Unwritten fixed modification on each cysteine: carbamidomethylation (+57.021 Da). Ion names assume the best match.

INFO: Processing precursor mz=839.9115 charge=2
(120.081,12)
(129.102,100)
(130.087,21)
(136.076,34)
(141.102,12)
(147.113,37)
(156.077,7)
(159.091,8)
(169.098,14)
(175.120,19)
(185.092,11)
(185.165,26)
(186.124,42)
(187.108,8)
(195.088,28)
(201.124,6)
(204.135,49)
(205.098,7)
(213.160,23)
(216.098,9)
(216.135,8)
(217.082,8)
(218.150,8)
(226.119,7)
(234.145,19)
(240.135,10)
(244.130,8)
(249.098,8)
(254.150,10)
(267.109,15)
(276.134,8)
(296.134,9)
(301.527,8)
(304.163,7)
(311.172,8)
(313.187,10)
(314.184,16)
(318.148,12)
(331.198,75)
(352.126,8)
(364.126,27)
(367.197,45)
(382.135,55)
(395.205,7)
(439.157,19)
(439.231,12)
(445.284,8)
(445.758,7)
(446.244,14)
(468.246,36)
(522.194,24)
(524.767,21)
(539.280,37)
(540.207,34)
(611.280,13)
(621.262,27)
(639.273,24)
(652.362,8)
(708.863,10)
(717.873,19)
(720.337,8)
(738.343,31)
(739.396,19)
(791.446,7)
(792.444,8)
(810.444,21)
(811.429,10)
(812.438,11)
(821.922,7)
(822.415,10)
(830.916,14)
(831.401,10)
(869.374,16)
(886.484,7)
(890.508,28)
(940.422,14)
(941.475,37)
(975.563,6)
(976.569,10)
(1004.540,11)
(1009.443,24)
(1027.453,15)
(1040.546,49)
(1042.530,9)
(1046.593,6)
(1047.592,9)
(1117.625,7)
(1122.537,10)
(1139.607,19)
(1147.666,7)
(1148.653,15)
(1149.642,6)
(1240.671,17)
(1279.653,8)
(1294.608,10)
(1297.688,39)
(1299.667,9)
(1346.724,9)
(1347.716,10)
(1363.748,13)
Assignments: 147.113 [y1 +K]; 204.135 [y2 +G]; 367.197 [y3 +Y]; 468.246 [y4 +T]; 539.280 [y5 +A]; 652.362 [y6 +I]; 739.396 [y7 +S]; 810.444 [y8 +A]; 941.475 [y9 +M]; 1040.546 [y10 +V]; 1139.607 [y11 +V]; 1240.671 [y12 +T]; 1297.688 [y13 +G]; 717.873 [y14++ +H]; 382.135 [b3 +DEH]; 439.157 [b4 +G]; 540.207 [b5 +T]; 639.273 [b6 +V]; 738.343 [b7 +V]; 869.374 [b8 +M]; 940.422 [b9 +A]; 1027.453 [b10 +S]; 129.102 [y1-H2O]; 130.087 [y1-NH3]; 186.124 [y2-H2O]; 187.108 [y2-NH3]; 708.863 [y14-H2O++]; 364.126 [b3-H2O]; 522.194 [b5-H2O]; 621.262 [b6-H2O]; 720.337 [b7-H2O]; 1009.443 [b10-H2O]; 1122.537 [b11-H2O]; 1294.608 [b13-H2O]; 217.082 [a2]; 611.280 [a6]; 831.401 [precursor-NH3++]; 195.088 [int HG]; 201.124 [int TV]; 249.098 [int EH-H2O]; 267.109 [int EH]; 296.134 [int HGT]; 395.205 [int HGTV]; 136.076 [Y immonium]
Possible peptides:
* DEHGTVVMASIATYGK (prob. 0.99)
Mods: none
Molecular formula: C72H115N19O25S
Calculated mass: 1677.8032 Da
Error: +3.1 ppm
Share of listed intensity explained: 62%
Cleavages seen: 14 of 15

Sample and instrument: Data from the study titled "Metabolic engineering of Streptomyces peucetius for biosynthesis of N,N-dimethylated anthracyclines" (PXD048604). The sample is from Streptomyces peucetius subsp. caesius. Protease for the digest: trypsin. Recorded with HCD fragmentation (instrument: Q Exactive HF).